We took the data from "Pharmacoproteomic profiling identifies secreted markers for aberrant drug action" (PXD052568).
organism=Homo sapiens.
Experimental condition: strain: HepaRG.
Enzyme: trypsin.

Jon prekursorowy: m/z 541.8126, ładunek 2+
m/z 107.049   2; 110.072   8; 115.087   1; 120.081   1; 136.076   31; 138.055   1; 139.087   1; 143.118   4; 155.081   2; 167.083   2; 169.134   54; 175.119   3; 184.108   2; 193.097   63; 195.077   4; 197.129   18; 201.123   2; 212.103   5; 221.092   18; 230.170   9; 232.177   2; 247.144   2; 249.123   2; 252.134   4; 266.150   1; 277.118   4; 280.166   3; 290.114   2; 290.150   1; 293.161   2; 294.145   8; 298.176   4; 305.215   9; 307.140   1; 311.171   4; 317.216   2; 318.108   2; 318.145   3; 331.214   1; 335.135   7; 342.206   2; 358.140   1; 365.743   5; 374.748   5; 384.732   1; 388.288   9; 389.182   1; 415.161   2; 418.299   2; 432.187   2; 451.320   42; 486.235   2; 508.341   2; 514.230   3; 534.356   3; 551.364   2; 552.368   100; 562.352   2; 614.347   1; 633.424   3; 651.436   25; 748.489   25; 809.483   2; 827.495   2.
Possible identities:
1. GYNPVTK[TMTpro]	secure, 98%
Modifications: a TMTpro tag on K7
Chemical formula: C43[13C]7H80N10[15N]2O14
Precursor error: +1.3 ppm
Intensity explained: 81%
Backbone bonds with an ion: 5 of 6
Source protein: Carboxypeptidase D (CPD, O75976)
Protein's organism: Homo sapiens
Observed mass: 1081.611 Da
Residues the ladder does not order: G1-Y2
Marked peaks:
m/z 451.32: y1
m/z 552.37: y2
m/z 651.44: y3
m/z 748.49: y4
m/z 374.75: y4^2
m/z 221.09: b2
m/z 335.14: b3
m/z 432.19: b4
m/z 534.36: y2-H2O
m/z 633.42: y3-H2O
m/z 365.74: y4-H2O^2
m/z 318.11: b3-NH3
m/z 415.16: b4-NH3
m/z 514.23: b5-NH3
m/z 193.10: a2
m/z 307.14: a3
m/z 169.13: internal PV-CO
m/z 184.11: internal NP-CO
m/z 197.13: internal PV
m/z 201.12: internal VT
m/z 212.10: internal NP
m/z 280.17: internal PVT-H2O
m/z 298.18: internal PVT
m/z 311.17: internal NPV
m/z 136.08: immonium Y
m/z 305.22: cleaved tag